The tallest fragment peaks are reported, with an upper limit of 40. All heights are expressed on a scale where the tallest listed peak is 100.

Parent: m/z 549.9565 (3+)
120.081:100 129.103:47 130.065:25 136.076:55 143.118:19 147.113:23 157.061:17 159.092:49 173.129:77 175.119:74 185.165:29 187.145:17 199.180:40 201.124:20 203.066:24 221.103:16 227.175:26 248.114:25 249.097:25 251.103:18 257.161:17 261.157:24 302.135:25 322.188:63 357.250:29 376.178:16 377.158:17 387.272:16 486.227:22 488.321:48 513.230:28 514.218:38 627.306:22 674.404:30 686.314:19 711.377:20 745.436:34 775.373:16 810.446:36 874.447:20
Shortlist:
1. QHQHLMQAWTIVR - 99%
Elemental formula: C73H114N24O18S; Monoisotopic mass: 1646.8464 Da; Precursor mass error: +0.8 ppm; Intensity explained: 36%; Backbone bonds with an ion: 6 of 12; Protein: Arginine--tRNA ligase (argS, B4ETN5); Taxon: Proteus mirabilis; Residues whose order the peaks leave open: Q1-M6, I11-V12
Fragment assignments: 175.119 = y1+, 387.272 = y3+, 488.321 = y4+, 674.404 = y5+, 745.436 = y6+, 775.373 = b6+, 257.161 = y2-NH3+, 248.114 = b2-H2O+, 249.097 = b2-NH3+, 376.178 = b3-H2O+, 377.158 = b3-NH3+, 513.230 = b4-H2O+, 514.218 = b4-NH3+, 627.306 = b5-NH3+, 159.092 = imm. W

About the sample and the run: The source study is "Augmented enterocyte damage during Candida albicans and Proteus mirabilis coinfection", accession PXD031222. The study covers Candida albicans and Proteus mirabilis HI4320. The sample: strain: HI4320; medium: KBM cell culture medium; treatment: none (unconditioned medium); time: 5 h. For digestion, trypsin was used. Instrument | Q Exactive HF.